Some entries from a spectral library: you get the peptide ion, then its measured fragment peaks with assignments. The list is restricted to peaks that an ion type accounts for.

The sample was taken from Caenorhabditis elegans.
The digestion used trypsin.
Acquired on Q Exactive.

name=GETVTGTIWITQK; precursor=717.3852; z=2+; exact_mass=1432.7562
#mass/charge	int %	Ion
159.076	36.79	a2
173.128	65.48	int. TV-CO
187.071	65.23	b2
201.123	32.91	int. TV
258.144	18.08	y2-NH3
270.108	100.00	b3-H2O
288.118	92.72	b3
369.177	42.92	b4-H2O
376.219	85.21	y3
470.223	11.66	b5-H2O
489.304	29.10	y4
615.346	12.56	y11-H2O²⁺
675.381	45.48	y5
788.466	22.45	y6
889.505	14.71	y7
946.532	73.54	y8
1029.567	5.75	y9-H2O
1030.555	6.67	y9-NH3
1047.583	93.75	y9
Confidence: high, 99%

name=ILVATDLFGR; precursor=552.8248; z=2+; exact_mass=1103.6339
#mass/charge	int %	Ion
86.097	100.00	immonium L/I
120.081	11.90	immonium F
199.180	57.18	a2
227.175	48.39	b2
326.244	2.51	b3
381.200	1.43	y7-H2O²⁺
430.734	3.95	y8-H2O²⁺
492.296	9.50	y4
607.317	6.12	y5
708.367	13.99	y6
761.395	1.18	y7-H2O
779.404	25.73	y7
860.455	1.82	y8-H2O
878.474	37.57	y8
991.552	2.36	y9
Confidence: high, 99%

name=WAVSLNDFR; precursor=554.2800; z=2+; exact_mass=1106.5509
#mass/charge	int %	Ion
86.097	100.00	immonium L/I
120.081	41.80	immonium F
159.092	44.31	immonium W
258.124	26.56	b2
322.187	29.64	y2
551.254	3.61	y4
664.343	4.55	y5
751.370	20.68	y6
850.444	22.00	y7
921.468	11.02	y8
Confidence: high, 99%

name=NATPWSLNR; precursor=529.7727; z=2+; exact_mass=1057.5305
#mass/charge	int %	Ion
74.061	34.08	immonium T
86.097	100.00	immonium L/I
173.128	31.47	int. SL-CO
186.087	21.69	b2
201.124	20.06	int. SL
386.708	21.77	y6²⁺
428.226	4.43	y7-H2O²⁺
437.232	5.69	y7²⁺
489.274	10.35	y4
675.355	8.72	y5
772.410	43.21	y6
873.450	4.35	y7
Confidence: high, 99%

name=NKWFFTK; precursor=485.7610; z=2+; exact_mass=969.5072
#mass/charge	int %	Ion
84.081	45.73	immonium K-NH3
120.081	39.75	immonium F
129.102	100.00	y1-H2O
147.113	36.35	y1
226.119	20.86	b2-NH3
243.146	8.17	b2
248.161	22.58	y2
395.229	15.95	y3
428.741	8.12	y6²⁺
542.298	16.06	y4
576.295	5.46	b4
710.359	4.64	y5-H2O
728.376	34.50	y5
Confidence: high, 99%